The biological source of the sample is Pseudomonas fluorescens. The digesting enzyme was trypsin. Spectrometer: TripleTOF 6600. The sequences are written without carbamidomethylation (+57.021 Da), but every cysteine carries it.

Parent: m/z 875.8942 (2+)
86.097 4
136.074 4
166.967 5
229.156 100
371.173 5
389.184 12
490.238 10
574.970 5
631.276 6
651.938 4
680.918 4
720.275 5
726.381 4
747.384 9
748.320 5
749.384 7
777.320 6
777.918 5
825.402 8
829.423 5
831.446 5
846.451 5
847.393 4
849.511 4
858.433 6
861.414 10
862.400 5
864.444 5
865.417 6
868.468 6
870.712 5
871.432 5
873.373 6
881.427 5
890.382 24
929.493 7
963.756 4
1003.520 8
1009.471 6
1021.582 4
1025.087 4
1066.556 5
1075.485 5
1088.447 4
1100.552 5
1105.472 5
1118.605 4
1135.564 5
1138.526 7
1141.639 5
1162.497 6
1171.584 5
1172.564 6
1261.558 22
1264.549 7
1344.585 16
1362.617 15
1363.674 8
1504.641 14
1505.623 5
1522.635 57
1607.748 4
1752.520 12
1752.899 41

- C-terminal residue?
  The residue is leucine or isoleucine (L/I).

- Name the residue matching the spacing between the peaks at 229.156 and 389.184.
  A residue mass of 160.031, that of cysteine (C) with carbamidomethylation, matches the observed gap of 160.028.

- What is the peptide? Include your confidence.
  1. NPQGYCGIGGTGVTCPI (99%)

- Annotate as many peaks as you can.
  229.156: y(2) +PI
389.184: y(3) +C
490.238: y(4) +T
747.384: y(7) +TGV
861.414: y(9) +GG
720.275: b(6)
890.382: b(8) +GI
1105.472: b(11) +GGT
1162.497: b(12) +G
1261.558: b(13) +V
1362.617: b(14) +T
1522.635: b(15) +C
371.173: y(3)-H2O
873.373: b(8)-NH3
1088.447: b(11)-NH3
1344.585: b(14)-H2O
1504.641: b(15)-H2O
1505.623: b(15)-NH3
86.097: L/I immonium
136.074: Y immonium

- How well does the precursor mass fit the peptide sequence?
  With a calculated m/z of 875.8980, the error comes to -4.3 ppm.

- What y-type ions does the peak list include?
  y2, y3, y4, y7 and y9.